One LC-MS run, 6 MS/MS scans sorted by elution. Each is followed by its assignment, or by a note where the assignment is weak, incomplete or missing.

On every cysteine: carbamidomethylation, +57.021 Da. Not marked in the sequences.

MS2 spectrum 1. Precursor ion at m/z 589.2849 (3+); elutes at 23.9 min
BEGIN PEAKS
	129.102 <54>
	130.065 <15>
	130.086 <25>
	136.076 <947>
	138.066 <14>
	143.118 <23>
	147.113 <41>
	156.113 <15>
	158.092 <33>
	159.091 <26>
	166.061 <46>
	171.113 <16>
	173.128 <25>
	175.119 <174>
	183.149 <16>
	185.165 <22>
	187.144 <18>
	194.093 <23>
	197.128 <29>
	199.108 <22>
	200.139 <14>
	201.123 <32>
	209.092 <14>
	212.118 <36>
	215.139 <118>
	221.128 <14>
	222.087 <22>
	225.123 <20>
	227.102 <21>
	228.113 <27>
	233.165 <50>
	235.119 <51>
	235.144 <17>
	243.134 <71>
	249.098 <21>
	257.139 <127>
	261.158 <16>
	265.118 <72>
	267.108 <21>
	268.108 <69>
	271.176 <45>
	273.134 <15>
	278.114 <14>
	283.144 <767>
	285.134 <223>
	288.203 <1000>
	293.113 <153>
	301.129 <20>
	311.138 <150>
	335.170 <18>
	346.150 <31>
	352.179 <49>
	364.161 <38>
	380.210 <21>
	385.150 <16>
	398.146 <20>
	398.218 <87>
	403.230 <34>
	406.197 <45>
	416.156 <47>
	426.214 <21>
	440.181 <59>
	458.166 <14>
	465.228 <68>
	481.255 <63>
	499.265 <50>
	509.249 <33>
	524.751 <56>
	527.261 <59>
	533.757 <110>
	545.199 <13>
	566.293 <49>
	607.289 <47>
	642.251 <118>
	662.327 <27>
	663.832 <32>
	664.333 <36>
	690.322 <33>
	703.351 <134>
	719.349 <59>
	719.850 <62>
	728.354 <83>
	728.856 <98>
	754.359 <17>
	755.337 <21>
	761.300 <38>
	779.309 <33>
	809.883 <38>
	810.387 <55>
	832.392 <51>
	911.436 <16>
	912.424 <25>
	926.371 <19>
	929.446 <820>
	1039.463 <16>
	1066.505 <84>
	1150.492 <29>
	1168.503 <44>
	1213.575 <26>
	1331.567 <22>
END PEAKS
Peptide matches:
1. FYELFHPEHYDLR - 0.75
Ion assignments: 288.203 = y2, 136.076 = imm Y, 929.446 = y7, 283.144 = a2, 285.134 = internal FH, 175.119 = y1, 293.113 = internal YE, 311.138 = b2, 703.351 = y5, 257.139 = internal FH-CO, 215.139 = internal EL-CO, 642.251 = internal PEHYD, 533.757 = y8++, 728.856 = y11++ isotope, 398.218 = internal LFH, 1066.505 = y8, 728.354 = y11++, 265.118 = internal YE-CO, 243.134 = internal EL, 465.228 = y7++, 719.850 = y11-H2O++ isotope, 719.349 = y11-H2O++, 527.261 = internal ELFH, 440.181 = b3, 524.751 = y8-H2O++, 810.387 = y12++ isotope, 235.119 = internal HP, 832.392 = y6, 233.165 = internal LF-CO, 566.293 = y4, 352.179 = y5++, 607.289 = y9++, 416.156 = internal HYD, 406.197 = internal YEL, 271.176 = y2-NH3, 809.883 = y12++, 364.161 = internal HPE, 664.333 = y10++ isotope, 403.230 = y3, 158.092 = y1-NH3, 663.832 = y10++, 346.150 = internal HPE-H2O, 1213.575 = y9, 912.424 = y7-NH3, 199.108 = internal PE-CO, 227.102 = internal PE, 267.108 = internal EH, 249.098 = internal EH-H2O, 755.337 = internal PEHYDL, 225.123 = internal EL-H2O, 301.129 = internal HY, 911.436 = y7-H2O, 261.158 = internal LF, 273.134 = internal HY-CO, 209.092 = internal PE-H2O, 545.199 = internal EHYD

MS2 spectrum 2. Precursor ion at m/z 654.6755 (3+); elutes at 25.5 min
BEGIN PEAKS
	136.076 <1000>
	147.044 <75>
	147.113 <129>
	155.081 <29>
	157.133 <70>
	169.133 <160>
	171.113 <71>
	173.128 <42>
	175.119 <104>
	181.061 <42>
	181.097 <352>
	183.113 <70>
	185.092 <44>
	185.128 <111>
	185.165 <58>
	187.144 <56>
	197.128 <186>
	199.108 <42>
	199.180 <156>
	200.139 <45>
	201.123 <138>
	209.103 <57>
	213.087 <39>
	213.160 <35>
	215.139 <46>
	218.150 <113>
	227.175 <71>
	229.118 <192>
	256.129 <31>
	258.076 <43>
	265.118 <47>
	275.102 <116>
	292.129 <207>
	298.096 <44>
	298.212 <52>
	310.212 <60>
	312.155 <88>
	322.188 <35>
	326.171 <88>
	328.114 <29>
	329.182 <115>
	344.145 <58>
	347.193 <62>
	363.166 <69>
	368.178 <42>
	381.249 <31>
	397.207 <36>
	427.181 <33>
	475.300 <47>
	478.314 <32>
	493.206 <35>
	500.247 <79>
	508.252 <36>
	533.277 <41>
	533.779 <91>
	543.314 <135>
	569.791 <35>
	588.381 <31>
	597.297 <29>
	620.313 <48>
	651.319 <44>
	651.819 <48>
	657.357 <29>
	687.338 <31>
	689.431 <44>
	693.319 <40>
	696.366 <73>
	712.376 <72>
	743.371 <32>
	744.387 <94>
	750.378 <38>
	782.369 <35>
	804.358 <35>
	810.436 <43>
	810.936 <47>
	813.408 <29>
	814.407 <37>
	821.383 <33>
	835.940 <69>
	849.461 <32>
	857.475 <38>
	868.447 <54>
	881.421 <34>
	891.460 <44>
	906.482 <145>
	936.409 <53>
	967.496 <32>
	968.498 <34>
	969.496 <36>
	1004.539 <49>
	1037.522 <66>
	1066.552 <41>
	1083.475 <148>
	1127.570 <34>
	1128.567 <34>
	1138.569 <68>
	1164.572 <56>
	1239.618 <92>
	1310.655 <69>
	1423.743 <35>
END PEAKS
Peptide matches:
1. YQALLAHCFISNPVEAK picked at isotope +1 - 0.99
Mods: only the fixed ones; Bond coverage: 12 of 16
Ion assignments: 136.076 = imm Y, 292.129 = b2, 201.123 = y2-NH3, 543.314 = y5, 147.113 = y1, 275.102 = b2-NH3, 329.182 = y6++, 218.150 = y2, 744.387 = y7, 326.171 = internal PVE, 363.166 = b3, 347.193 = y3, 1164.572 = y10, 298.212 = internal ALL, 1004.539 = y9, 651.819 = y11++ isotope, 200.139 = y2-H2O, 651.319 = y11++, 857.475 = y8, 397.207 = internal PVEA, 322.188 = internal LAH, 657.357 = y6

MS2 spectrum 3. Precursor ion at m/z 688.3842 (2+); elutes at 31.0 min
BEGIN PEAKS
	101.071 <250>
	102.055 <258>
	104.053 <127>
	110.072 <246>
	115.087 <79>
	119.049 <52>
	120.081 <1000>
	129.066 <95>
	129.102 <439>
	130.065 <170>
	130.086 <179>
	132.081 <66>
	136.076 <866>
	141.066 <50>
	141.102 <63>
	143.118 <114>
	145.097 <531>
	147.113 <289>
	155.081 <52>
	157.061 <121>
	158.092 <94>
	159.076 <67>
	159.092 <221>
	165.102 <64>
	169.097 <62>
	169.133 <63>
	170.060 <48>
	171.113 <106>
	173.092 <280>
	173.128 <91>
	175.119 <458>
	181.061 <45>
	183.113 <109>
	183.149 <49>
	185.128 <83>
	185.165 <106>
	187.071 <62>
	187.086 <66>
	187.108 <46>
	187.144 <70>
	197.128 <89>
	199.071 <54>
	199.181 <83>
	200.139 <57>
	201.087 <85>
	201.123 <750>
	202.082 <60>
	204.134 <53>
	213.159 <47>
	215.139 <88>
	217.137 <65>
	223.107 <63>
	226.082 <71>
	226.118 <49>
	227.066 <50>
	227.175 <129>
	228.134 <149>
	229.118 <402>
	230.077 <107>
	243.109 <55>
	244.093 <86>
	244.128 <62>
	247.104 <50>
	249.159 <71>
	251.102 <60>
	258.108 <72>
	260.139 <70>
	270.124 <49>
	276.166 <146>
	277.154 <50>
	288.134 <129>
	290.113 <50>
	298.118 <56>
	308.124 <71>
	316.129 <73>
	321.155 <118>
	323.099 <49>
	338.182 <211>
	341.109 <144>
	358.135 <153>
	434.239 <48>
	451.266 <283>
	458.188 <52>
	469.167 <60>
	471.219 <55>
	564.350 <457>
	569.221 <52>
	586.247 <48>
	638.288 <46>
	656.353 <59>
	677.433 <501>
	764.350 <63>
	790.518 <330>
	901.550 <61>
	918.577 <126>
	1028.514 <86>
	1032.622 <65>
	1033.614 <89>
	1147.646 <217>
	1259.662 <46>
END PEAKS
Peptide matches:
1. VEN[+0.9840]NQLIILYR - 0.60
2. VENN[+0.9840]QLIILYR - 0.40
Ion assignments for the leading candidate: 136.076 = imm Y, 201.123 = a2, 677.433 = y5, 175.119 = y1, 564.350 = y4, 229.118 = b2, 790.518 = y6, 451.266 = y3, 102.055 = imm E, 101.071 = imm Q, 1147.646 = y9, 338.182 = y2, 358.135 = internal N[+0.9840]NQ, 918.577 = y7, 321.155 = y2-NH3, 158.092 = y1-NH3, 1032.622 = y8, 901.550 = y7-NH3, 471.219 = internal N[+0.9840]NQL, 569.221 = b5-NH3, 458.188 = b4, 434.239 = y3-NH3, 586.247 = b5, 1259.662 = y10-NH3

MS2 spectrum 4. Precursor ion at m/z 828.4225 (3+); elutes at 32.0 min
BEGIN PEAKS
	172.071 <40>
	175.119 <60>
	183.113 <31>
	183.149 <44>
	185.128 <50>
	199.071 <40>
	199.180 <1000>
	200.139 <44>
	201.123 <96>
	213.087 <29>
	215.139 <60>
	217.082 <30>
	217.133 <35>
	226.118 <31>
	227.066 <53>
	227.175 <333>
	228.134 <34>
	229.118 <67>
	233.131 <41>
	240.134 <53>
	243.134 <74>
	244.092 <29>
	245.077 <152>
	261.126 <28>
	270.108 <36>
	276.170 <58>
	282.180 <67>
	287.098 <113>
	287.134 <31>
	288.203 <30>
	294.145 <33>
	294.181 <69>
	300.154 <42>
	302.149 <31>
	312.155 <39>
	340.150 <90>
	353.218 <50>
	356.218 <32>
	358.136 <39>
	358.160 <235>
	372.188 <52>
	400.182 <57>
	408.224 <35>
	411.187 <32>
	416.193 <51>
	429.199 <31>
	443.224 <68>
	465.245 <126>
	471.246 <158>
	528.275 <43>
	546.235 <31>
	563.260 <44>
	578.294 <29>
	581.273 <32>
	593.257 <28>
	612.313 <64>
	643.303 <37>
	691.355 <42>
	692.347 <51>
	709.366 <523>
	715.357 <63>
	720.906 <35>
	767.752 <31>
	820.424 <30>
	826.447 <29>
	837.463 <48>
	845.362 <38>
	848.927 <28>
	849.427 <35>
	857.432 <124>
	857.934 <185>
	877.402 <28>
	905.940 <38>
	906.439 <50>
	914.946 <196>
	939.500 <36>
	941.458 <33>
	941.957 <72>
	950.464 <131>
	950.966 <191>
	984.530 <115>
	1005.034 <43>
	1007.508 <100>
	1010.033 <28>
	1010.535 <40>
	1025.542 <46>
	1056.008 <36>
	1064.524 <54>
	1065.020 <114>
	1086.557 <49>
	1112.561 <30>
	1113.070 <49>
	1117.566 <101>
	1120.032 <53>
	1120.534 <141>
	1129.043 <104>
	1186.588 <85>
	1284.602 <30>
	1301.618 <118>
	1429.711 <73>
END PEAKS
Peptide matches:
1. LIEDLAN[+0.9840]GNIKDSDFKPFGNFK - 0.95
Mods: deamidation on N7; Bond coverage: 17 of 21
Ion assignments: 199.180 = a2, 709.366 = y6, 227.175 = b2, 358.160 = internal IED, 914.946 = y16++, 950.966 = y17++ isotope, 857.934 = y15++ isotope, 471.246 = b4, 245.077 = internal ED, 1120.534 = y20-NH3++, 950.464 = y17++, 465.245 = y4, 857.432 = y15++, 1301.618 = y11, 984.530 = y8, 1065.020 = y19++ isotope, 287.098 = internal N[+0.9840]GN, 1129.043 = y20++, 201.123 = internal DL-CO, 340.150 = internal IED-H2O, 1186.588 = y10, 243.134 = internal IE, 1429.711 = y12, 941.957 = y17-NH3++, 294.181 = y2, 229.118 = internal DL, 612.313 = y5, 715.357 = y12++, 215.139 = internal IE-CO, 276.170 = y2-H2O, 400.182 = internal N[+0.9840]GNI, 1064.524 = y19++, 227.066 = internal ED-H2O, 1120.032 = y20-H2O++, 416.193 = internal PFGN, 906.439 = y16-NH3++, 185.128 = internal LA, 837.463 = y7, 563.260 = internal PFGNF, 200.139 = internal NI-CO, 300.154 = internal DLA, 172.071 = internal GN, 358.136 = internal AN[+0.9840]GN, 905.940 = y16-H2O++, 1056.008 = y19-NH3++, 849.427 = y15-NH3++ isotope, 408.224 = y3, 228.134 = internal NI, 941.458 = b9, 356.218 = b3, 302.149 = internal PFG, 429.199 = internal EDLA, 217.082 = internal ED-CO, 244.092 = internal AN[+0.9840]G, 848.927 = y15-NH3++

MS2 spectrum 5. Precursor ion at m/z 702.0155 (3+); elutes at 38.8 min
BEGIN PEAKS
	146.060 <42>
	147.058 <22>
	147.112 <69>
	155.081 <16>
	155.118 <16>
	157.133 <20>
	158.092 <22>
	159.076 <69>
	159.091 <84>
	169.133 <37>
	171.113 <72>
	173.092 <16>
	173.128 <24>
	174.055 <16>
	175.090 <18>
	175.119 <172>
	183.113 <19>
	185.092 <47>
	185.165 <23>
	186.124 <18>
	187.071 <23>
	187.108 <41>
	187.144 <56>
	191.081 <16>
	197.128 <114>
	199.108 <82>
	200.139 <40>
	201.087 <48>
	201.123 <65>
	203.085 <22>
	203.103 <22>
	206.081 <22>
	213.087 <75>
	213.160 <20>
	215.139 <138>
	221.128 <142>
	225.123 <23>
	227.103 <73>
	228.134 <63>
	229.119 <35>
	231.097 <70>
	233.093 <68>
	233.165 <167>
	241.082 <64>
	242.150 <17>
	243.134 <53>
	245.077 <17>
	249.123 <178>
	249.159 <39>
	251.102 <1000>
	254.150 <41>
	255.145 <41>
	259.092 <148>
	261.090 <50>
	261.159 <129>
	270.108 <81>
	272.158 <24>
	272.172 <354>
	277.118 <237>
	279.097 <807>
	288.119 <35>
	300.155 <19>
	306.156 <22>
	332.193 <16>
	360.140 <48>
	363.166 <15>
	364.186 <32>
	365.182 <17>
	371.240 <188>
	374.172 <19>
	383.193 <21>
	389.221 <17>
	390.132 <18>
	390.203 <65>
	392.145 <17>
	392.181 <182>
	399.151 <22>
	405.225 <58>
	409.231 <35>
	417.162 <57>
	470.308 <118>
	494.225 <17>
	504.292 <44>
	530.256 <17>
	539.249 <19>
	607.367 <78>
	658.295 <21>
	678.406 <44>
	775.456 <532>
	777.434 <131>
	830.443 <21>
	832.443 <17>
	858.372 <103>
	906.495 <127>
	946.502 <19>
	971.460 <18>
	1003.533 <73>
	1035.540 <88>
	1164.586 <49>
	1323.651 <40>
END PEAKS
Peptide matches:
1. DYLFEIGTEEMPAHVVPR picked at isotope +1 - 0.99
Mods: none; Bond coverage: 13 of 17
Ion assignments: 251.102 = a2, 279.097 = b2, 775.456 = y7, 272.172 = y2, 277.118 = internal FE, 371.240 = y3, 392.181 = b3, 249.123 = internal FE-CO, 175.119 = y1, 233.165 = internal LF-CO, 259.092 = internal EE, 215.139 = internal EI-CO, 261.159 = internal LF, 906.495 = y8, 470.308 = y4, 197.128 = internal VP, 1035.540 = y9, 270.108 = internal GTE-H2O, 607.367 = y5, 213.087 = internal TE-H2O, 171.113 = internal IG, 231.097 = internal TE, 159.076 = internal GT, 390.203 = internal LFE, 241.082 = internal EE-H2O, 405.225 = internal PAHV, 417.162 = internal GTEE, 243.134 = internal EI, 261.090 = b2-H2O, 1164.586 = y10, 360.140 = internal TEE, 504.292 = internal PAHVV, 678.406 = y6, 255.145 = y2-NH3, 254.150 = internal IGT-H2O, 169.133 = internal VP-CO, 288.119 = internal GTE, 364.186 = a3, 272.158 = internal IGT, 225.123 = internal EI-H2O, 306.156 = internal PAH, 158.092 = y1-NH3, 203.103 = internal TE-CO, 300.155 = internal EIG, 374.172 = b3-H2O, 539.249 = b4, 390.132 = internal EEM, 186.124 = y3++

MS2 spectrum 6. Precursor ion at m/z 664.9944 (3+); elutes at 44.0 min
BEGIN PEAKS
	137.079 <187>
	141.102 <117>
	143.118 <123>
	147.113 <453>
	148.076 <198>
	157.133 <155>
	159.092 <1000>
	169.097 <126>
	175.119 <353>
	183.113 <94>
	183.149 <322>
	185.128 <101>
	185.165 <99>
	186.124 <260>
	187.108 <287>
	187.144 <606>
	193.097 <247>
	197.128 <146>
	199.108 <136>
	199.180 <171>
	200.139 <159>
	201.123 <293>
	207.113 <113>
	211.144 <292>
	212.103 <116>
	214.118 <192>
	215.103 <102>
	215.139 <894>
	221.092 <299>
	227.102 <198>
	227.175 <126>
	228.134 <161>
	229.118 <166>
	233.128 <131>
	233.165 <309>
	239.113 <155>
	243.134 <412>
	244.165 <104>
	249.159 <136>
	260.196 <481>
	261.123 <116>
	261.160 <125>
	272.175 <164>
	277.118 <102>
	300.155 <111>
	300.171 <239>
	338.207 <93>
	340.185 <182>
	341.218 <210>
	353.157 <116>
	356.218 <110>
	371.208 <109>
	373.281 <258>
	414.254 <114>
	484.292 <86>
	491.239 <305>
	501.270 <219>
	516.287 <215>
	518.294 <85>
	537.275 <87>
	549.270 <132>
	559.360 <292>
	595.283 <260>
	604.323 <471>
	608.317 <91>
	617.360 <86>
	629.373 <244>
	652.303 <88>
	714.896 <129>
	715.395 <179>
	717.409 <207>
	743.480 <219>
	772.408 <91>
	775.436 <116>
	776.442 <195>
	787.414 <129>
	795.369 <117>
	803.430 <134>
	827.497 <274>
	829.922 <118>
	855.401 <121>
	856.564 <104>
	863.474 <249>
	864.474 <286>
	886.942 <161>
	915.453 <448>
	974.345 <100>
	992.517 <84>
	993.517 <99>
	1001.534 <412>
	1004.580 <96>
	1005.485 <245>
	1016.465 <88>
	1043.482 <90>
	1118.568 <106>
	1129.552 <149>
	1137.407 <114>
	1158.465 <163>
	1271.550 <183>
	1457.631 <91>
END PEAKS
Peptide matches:
1. YGNDDD[+14.0157]RADEIGVWLLK - 0.25
2. YGNDDDRAD[+14.0157]EIGVWLLK - 0.25
3. YGNDDDR[+14.0157]ADEIGVWLLK - 0.25
4. YGNDDDRADE[+14.0157]IGVWLLK - 0.10
Ion assignments for the leading candidate: 159.092 = imm W, 187.144 = y3++, 260.196 = y2, 147.113 = y1, 915.453 = y16++, 221.092 = b2, 559.360 = y4, 373.281 = y3, 193.097 = a2, 715.395 = y12++ isotope, 886.942 = y15++, 714.896 = y12++, 829.922 = y14++, 300.155 = internal EIG, 772.408 = y13++

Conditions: Protease used: trypsin. Precursors were fragmented using HCD; instrument: Q Exactive.